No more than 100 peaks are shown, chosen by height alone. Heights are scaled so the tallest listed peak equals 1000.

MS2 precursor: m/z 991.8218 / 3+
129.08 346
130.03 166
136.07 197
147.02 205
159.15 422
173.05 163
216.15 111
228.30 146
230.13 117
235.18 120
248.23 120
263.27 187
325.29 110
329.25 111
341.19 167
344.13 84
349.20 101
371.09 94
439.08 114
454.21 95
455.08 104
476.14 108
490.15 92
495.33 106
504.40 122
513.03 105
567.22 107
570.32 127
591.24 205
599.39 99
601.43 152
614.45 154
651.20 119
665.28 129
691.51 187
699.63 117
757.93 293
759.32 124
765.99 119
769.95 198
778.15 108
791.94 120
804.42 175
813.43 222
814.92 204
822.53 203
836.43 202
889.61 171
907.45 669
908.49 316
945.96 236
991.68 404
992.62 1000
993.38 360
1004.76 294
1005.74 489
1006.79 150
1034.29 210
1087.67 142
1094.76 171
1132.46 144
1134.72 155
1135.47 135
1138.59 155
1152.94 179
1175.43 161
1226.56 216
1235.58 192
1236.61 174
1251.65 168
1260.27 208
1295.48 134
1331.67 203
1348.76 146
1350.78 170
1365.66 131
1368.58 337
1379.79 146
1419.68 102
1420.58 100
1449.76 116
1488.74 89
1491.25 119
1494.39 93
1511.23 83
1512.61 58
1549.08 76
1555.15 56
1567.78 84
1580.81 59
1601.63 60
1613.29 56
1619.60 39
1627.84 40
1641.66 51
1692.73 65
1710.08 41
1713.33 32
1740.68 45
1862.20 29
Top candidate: KSDNYTLQFEAAWALTNIASGTSQQTK [99%]
PTMs: none; Elemental formula: C130H201N35O45; Monoisotopic mass: 2972.4516 Da; Share of listed intensity explained: 33%; Bond coverage: 13 of 26; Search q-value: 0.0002; Residues whose order the peaks leave open: K1-S2, D3-L7, Q8-E10, T16-I18, S20-T22
Assignments: 147.02 y1, 248.23 y2, 504.40 y4, 591.24 y5, 836.43 y8, 907.45 y9, 454.21 y9++, 1235.58 y12, 1348.76 y13, 1419.68 y14, 1379.79 y25++, 216.15 b2, 822.53 b7, 1226.56 b10, 1368.58 b12, 778.15 b13++, 813.43 b14++, 1034.29 b18++, 129.08 y1-H2O, 230.13 y2-H2O, 804.42 b14-H2O++ or b7-H2O, 136.07 imm Y, 159.15 imm W, 908.49 y9 13C, 1236.61 y12 13C, 1420.58 y14 13C

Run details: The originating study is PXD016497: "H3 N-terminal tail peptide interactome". Organism of origin: Xenopus laevis. Conditions of this sample: material: egg extract; extract: biotinylated H3.3 N-terminal tail peptide pull-down, streptavidin beads. Cleaved with trypsin. Which instrument and fragmentation? Orbitrap Fusion and HCD. The fragment scans are low resolution (about ±0.5 m/z).